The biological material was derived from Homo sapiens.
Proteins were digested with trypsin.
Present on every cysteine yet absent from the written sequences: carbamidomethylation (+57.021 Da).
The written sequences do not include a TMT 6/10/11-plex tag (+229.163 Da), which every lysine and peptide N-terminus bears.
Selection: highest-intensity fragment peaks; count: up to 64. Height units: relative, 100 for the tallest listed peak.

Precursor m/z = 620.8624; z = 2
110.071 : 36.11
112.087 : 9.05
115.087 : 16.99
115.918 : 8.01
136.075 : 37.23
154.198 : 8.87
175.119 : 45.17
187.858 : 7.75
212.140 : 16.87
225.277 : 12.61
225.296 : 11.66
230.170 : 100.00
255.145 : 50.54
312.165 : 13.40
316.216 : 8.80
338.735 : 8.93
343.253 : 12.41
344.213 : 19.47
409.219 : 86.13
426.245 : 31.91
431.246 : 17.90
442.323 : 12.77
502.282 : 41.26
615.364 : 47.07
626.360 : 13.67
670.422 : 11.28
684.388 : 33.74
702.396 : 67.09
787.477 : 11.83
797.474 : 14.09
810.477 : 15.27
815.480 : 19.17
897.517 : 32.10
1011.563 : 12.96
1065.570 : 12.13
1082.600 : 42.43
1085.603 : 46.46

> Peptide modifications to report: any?
The answer is no.

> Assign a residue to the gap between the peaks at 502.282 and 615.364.
Subtraction gives 113.082, which matches the residue mass of leucine or isoleucine (L/I) (113.084).

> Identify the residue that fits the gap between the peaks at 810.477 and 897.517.
The observed gap, 87.040, agrees with the residue mass of serine (S), 87.032.

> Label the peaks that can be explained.
175.119,y1
426.245,y4
626.360,y6
810.477,y8
897.517,y9
344.213,b1
431.246,b2
502.282,b3
615.364,b4
702.396,b5
815.480,b6
255.145,y2-NH3
312.165,y3-NH3
409.219,y4-NH3
684.388,b5-H2O
797.474,b6-H2O
316.216,a1
112.087,imm. R-NH3
230.170,cleaved tag

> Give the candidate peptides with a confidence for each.
NSAISLPGPR
Chance of being right: 99%

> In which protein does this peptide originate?
Cyclin-A2 (CCNA2, P20248), residues 129 to 138.

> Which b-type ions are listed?
b1, b2, b3, b4, b5 and b6.

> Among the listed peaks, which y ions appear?
y1, y4, y6, y8 and y9.

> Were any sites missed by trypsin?
It has none.